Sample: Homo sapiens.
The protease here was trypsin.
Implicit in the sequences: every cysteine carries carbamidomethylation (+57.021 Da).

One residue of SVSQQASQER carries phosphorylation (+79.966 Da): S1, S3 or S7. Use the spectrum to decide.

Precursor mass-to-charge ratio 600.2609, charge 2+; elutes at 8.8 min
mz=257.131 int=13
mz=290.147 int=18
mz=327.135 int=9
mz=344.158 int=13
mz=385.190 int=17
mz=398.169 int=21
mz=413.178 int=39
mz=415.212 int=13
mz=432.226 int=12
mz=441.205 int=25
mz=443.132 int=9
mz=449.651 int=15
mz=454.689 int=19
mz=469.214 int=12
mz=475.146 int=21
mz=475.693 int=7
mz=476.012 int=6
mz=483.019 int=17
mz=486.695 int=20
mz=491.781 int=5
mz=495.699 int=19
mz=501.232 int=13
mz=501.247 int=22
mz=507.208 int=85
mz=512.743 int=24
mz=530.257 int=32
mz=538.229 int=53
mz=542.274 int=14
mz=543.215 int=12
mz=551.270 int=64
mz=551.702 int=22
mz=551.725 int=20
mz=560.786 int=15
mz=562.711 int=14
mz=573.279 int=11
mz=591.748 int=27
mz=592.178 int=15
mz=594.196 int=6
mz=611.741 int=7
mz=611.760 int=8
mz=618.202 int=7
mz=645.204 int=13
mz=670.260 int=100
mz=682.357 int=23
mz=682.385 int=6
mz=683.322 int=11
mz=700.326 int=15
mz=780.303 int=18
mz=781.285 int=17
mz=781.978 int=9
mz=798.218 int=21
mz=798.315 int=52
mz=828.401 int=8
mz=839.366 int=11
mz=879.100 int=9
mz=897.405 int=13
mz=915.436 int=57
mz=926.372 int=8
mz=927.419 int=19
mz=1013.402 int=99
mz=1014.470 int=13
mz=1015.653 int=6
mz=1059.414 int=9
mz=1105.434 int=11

Modified at S7: SVSQQAS[Phospho]QER. The ions b5 at 530.257, y5 at 670.260 and y6 at 798.315 fit S7 and not S3. Agreement with y8^2 at 507.208, y5 at 670.260 and y8 at 1013.402 is found for S7 but not for S1.

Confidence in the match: firm, 99%
Ion assignments:
m/z 344.158: internal SQQ
m/z 432.226: y3
m/z 454.689: y7-H2O^2
m/z 501.247: y4-H3PO4
m/z 507.208: y8^2
m/z 530.257: b5
m/z 551.270: p-H3PO4^2
m/z 591.748: p-NH3^2
m/z 670.260: y5
m/z 780.303: y6-H2O
m/z 781.285: y6-NH3
m/z 798.315: y6
m/z 828.401: y7-H3PO4
m/z 915.436: y8-H3PO4
m/z 926.372: y7
m/z 927.419: b9-H3PO4
m/z 1013.402: y8